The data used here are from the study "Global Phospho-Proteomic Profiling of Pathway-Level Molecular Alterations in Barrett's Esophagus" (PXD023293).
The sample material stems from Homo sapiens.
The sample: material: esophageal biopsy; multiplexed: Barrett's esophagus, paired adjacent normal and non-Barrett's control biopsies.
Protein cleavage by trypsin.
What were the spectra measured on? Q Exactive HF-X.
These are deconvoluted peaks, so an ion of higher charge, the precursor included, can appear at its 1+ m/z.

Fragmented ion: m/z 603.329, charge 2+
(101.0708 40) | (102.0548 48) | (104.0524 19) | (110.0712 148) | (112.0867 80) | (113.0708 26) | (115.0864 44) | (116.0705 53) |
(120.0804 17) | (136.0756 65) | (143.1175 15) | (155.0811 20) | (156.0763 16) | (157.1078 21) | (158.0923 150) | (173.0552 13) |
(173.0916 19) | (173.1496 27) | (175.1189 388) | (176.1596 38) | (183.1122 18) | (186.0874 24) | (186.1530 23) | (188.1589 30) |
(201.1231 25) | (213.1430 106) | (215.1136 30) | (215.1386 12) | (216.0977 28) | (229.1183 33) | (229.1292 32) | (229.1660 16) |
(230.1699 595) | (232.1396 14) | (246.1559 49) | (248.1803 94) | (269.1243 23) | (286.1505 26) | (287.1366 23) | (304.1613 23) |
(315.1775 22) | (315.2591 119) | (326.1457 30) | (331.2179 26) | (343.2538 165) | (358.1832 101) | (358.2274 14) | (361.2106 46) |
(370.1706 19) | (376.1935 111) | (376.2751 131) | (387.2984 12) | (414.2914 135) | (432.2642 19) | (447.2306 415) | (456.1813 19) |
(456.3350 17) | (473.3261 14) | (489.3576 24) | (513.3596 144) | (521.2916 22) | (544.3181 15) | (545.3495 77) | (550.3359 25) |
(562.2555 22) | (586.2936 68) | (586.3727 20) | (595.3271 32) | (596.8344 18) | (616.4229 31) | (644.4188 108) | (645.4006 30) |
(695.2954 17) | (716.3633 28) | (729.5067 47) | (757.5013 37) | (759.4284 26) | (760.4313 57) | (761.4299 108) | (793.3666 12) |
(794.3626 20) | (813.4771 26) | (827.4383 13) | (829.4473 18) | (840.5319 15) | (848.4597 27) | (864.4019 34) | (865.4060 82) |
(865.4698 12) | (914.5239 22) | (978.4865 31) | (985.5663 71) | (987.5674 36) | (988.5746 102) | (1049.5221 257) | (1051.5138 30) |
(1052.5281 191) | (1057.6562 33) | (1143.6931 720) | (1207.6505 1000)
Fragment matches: y1 +R (175.1189), y2 +G (232.1396), y4 +SQ (447.2306), y5 +D (562.2555), b1 +[TMT6plex]-L (343.2538), b2 +A (414.2914), b3 +V (513.3596), b5 +MD (759.4284), y1-H2O (157.1078), y1-NH3 (158.0923), y2-NH3 (215.1136), a1 (315.2591), imm(Q) (101.0708), imm(M) (104.0524), imm(R-NH3) (112.0867), tag ion (230.1699)
Candidate peptides:
1. [TMT6plex]-LAVMDSQGR 98%
Chemical formula: C47[13C]4H89N14[15N]O16S; Theoretical neutral mass: 1204.6437 Da; Protein's organism: Homo sapiens; Neutral mass: 1204.643 Da; Stretches of unproven order: S6-Q7